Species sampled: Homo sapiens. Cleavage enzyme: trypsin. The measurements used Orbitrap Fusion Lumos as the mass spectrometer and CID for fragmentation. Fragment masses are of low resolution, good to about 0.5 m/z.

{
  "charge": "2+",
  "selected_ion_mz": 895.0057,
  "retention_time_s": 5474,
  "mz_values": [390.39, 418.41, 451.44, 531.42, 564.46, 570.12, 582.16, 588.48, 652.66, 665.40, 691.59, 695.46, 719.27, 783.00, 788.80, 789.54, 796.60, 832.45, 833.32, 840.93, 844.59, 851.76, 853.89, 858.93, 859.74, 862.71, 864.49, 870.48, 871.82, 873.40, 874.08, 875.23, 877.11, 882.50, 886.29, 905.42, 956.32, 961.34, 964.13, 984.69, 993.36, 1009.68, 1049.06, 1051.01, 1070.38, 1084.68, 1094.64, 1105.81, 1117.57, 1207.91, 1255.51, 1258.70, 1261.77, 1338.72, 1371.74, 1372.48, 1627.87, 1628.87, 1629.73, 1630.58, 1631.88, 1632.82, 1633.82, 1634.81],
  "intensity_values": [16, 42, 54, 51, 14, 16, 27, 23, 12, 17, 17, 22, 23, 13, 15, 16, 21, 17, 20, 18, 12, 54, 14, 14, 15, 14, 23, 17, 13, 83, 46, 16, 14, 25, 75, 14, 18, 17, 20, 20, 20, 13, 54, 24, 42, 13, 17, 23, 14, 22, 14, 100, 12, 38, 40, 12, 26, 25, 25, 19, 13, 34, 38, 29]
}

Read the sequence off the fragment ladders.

A precursor at m/z 895.0057 with charge 2+ means a neutral mass of 1787.997 Da.

Reading from the C-terminal end, the y series starts at water plus a proton (19.018):
y1 451.44: +432.42 = K(+304.21)
y2 582.16: +130.72 = M
y3 695.46: +113.30 = L/I
y4 796.60: +101.14 = T
y5 956.32: +159.72 = C(+57.02)
y6 1070.38: +114.06 = N
y8 1258.70: +188.32 = a mass that would fit G + M, or S + T
y9 1371.74: +113.04 = L/I
Last y ion to whole peptide (MH+): 417.26 = L/I with the terminal +304.21

From a start of one proton (1.007), the b ions read from the N-terminal end:
b1 418.41: +417.40 = L/I with the terminal +304.21
b2 531.42: +113.01 = L/I
b3 588.48: +57.06 = G
b4 719.27: +130.79 = M
b6 993.36: +274.09 = a mass that would fit C(+57.02) + N, or H + H
b7 1094.64: +101.28 = T
b9 1338.72: +244.08 = a mass that would fit D + E, or F + P, or L/I + M, or M(+15.99) + P
Remainder from the last b ion to MH+ minus water: 432.27 = K(+304.21)

The match is (tmtpro)-LIGMNC(cam)TLMK(tmtpro) (calculated mass 1787.996 Da). Note that the steps do not separate L from I.

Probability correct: 99%
Labelled peaks: {"y8": 1258.70, "parent-H2O^2": 886.29, "y1": 451.44, "b2": 531.42, "y6": 1070.38, "b1": 418.41, "y9": 1371.74, "b9": 1338.72, "y2": 582.16, "b3": 588.48, "b4": 719.27, "y3": 695.46, "y4": 796.60, "b6": 993.36, "y5": 956.32, "b7": 1094.64, "a4": 691.59, "a1": 390.39, "y2-H2O": 564.46}